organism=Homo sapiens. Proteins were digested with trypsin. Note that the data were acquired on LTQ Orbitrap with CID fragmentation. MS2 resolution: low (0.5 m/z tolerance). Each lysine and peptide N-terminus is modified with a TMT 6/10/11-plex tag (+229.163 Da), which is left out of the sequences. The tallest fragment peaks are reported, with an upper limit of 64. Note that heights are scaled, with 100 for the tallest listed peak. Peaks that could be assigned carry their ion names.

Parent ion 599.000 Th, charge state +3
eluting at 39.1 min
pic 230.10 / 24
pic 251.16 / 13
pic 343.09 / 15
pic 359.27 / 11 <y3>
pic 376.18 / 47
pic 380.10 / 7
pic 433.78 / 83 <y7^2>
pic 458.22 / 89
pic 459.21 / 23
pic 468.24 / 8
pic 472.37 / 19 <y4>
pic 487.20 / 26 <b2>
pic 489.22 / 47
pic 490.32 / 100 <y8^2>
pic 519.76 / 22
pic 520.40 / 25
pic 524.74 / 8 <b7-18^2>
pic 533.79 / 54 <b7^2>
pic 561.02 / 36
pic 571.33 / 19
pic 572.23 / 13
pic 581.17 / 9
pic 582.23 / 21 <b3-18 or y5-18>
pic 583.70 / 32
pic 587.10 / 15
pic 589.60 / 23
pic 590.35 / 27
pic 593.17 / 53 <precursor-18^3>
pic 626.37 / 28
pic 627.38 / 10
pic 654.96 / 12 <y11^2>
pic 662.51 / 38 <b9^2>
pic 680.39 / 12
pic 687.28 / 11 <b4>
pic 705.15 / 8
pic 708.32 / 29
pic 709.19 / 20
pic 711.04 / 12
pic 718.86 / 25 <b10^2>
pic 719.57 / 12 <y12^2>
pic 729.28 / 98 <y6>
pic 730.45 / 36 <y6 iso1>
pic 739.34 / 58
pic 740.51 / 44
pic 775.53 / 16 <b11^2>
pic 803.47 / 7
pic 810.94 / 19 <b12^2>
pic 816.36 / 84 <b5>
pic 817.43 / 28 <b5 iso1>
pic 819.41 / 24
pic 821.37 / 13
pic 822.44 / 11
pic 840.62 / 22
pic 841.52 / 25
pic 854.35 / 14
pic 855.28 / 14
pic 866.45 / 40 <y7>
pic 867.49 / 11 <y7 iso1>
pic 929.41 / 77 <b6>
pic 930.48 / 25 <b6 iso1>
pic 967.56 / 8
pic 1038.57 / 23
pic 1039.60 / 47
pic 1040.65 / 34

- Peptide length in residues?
  Residue count: 13.

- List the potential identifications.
  QELSELHEQLLAR - firm, 99%

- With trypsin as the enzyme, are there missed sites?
  Count: 0.

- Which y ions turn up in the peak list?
  y3, y4, y6, y7, y8, y11 and y12.

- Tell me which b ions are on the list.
  b2, b4, b5, b6, b7, b9, b10, b11 and b12.

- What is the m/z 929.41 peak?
  That peak, m/z 929.41, is b6: the first 6 residues (QELSEL), charge 1+.